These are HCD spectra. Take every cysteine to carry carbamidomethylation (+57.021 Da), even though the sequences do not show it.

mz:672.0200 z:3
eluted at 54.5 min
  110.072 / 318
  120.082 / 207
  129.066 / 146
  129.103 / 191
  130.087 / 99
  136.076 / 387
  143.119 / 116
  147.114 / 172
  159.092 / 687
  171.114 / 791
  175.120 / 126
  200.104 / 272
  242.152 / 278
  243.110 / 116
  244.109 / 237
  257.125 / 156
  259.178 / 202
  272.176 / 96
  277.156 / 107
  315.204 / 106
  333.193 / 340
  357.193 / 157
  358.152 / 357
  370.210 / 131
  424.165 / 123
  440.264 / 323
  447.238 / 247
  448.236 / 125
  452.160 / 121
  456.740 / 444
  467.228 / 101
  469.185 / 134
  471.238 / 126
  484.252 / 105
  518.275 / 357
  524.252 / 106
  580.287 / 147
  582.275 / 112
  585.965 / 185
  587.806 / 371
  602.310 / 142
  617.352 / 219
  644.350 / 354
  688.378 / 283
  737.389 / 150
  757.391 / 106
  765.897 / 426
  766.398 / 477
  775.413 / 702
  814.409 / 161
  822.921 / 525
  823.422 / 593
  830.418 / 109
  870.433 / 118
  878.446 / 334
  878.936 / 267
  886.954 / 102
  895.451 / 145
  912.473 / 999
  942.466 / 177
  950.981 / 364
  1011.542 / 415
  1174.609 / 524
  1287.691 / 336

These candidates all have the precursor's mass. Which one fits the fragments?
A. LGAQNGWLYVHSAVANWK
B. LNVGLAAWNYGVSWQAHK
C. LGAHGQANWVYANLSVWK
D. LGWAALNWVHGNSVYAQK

Answer: A
The counts of b and y ions that match are 22 for A, 4 for B, 6 for C and 7 for D.

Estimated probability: 0.99
Matched peaks:
mz,ion
147.11,y1
333.19,y2
447.24,y3
518.28,y4
688.38,y6
775.41,y7
912.47,y8
456.74,y8++
1011.54,y9
1174.61,y10
587.81,y10++
1287.69,y11
644.35,y11++
737.39,y12++
765.90,y13++
822.92,y14++
886.95,y15++
950.98,y17++
171.11,b2
242.15,b3
370.21,b4
484.25,b5
129.10,y1-H2O
130.09,y1-NH3
895.45,y8-NH3
814.41,y14-NH3++
878.45,y15-NH3++
942.47,y17-NH3++
467.23,b5-NH3
524.25,b6-NH3
143.12,a2
129.07,internal GA
200.10,internal AQ
243.11,internal QN
244.11,internal GW
257.13,internal GAQ
277.16,internal LY
357.19,internal GWL
358.15,internal NGW
471.24,internal NGWL
110.07,imm(H)
136.08,imm(Y)
159.09,imm(W)
766.40,y13++ iso1
823.42,y14++ iso1